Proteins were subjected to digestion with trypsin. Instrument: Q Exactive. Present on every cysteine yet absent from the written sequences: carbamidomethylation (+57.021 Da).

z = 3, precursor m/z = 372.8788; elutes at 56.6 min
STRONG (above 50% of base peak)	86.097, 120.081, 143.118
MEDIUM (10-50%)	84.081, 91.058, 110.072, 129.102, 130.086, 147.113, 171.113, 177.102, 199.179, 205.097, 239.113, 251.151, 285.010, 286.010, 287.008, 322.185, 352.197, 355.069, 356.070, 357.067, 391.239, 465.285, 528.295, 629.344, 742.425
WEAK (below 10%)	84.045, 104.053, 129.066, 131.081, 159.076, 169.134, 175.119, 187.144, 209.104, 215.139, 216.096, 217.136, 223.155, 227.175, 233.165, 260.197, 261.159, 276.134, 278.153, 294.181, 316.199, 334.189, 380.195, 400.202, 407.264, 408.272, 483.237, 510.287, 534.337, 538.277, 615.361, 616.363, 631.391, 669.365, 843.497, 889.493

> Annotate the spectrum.
ion	m/z
y1	147.113
y2	278.153
y3	391.239
y4	528.295
y5	629.344
y6	742.425
y7	889.493
b2	171.113
y1-H2O	129.102
y1-NH3	130.086
y4-H2O	510.287
a2	143.118
internal AG	129.066
internal GF-CO	177.102
internal LT-CO	187.144
internal GF	205.097
internal LT	215.139
internal HL-CO	223.155
internal FL-CO	233.165
internal TH	239.113
internal HL	251.151
internal FL	261.159
internal AGF	276.134
internal LTH-H2O	334.189
internal LTH	352.197
internal LTHL	465.285
internal THLM	483.237
K-NH3 immonium	84.081
L/I immonium	86.097
M immonium	104.053
H immonium	110.072
F immonium	120.081

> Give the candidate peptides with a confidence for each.
VAGFLTHLMK [almost certain]

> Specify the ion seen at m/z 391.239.
m/z 391.239, ion y3, the last 3 residues (LMK), charge 1+.

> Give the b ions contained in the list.
b2.

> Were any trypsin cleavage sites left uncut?
No.